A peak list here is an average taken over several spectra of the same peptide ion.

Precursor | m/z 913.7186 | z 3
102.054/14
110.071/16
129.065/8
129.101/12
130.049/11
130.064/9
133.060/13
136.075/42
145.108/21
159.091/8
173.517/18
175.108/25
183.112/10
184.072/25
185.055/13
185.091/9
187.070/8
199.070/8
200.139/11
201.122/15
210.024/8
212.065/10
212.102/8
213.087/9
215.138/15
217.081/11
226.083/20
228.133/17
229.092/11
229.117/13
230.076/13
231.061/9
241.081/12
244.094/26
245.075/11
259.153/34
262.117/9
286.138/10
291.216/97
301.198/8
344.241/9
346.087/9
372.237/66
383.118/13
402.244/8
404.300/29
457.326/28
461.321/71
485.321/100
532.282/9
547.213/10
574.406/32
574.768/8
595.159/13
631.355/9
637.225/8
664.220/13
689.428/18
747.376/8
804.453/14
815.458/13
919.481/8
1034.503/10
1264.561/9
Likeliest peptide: (itraq4)-NILPS(ph)DS(ph)SEDLDDDDDDLGLK(itraq4) (low) / (itraq4)-NILPS(ph)DSS(ph)EDLDDDDDDLGLK(itraq4) (very low) / (itraq4)-NILPSDS(ph)S(ph)EDLDDDDDDLGLK(itraq4) (very low)
The doubt is over which residue is modified.
Peaks accounted for for the first candidate: 485.321 b3, 291.216 y1, 461.321 y3, 372.237 b2, 259.153 b1, 574.406 y4, 404.300 y2, 457.326 a3, 145.108 whole tag, 689.428 y5, 201.122 int. DL-CO, 102.054 immonium E, 804.453 y6, 229.117 int. DL, 217.081 int. SE, 245.075 int. ED, 286.138 int. DLG, 1034.503 y8, 1264.561 y10, 344.241 a2, 346.087 int. DDD, 231.061 int. DD, 199.070 int. SE-H2O, 919.481 y7

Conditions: Organism: Plasmodium falciparum. Fragmentation was carried out by HCD.